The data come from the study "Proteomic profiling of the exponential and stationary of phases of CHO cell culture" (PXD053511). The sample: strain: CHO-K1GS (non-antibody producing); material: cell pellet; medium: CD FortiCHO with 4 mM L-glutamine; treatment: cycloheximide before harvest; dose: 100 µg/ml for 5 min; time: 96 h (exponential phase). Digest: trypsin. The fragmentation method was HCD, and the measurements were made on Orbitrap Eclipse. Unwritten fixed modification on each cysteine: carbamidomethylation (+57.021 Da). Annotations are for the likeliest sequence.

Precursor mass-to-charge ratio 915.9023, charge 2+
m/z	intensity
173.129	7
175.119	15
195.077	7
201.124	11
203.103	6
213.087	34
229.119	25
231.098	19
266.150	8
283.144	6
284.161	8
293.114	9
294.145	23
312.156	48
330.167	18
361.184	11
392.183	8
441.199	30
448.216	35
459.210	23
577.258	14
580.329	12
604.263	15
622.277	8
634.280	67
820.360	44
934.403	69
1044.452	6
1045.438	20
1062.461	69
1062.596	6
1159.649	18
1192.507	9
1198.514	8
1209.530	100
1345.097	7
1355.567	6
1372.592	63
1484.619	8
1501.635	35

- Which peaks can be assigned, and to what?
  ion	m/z
y_1	175.119
y_3	361.184
y_4	448.216
y_5	577.258
y_6	634.280
y_7	820.360
y_8	934.403
y_9	1062.461
y_10	1209.530
y_11	1372.592
y_12	1501.635
b_2	231.098
b_3	330.167
b_4	459.210
b_5	622.277
y_9-H2O	1044.452
y_9-NH3	1045.438
y_10-NH3	1192.507
y_11-NH3	1355.567
y_12-NH3	1484.619
b_2-H2O	213.087
b_3-H2O	312.156
b_4-H2O	441.199
b_5-H2O	604.263
a_2	203.103
internal TV-CO	173.129
internal TV	201.124
internal VE	229.119
internal EY	293.114
internal VEY	392.183

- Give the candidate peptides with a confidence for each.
  ETVEYFQNWGESGER (prob. 99%)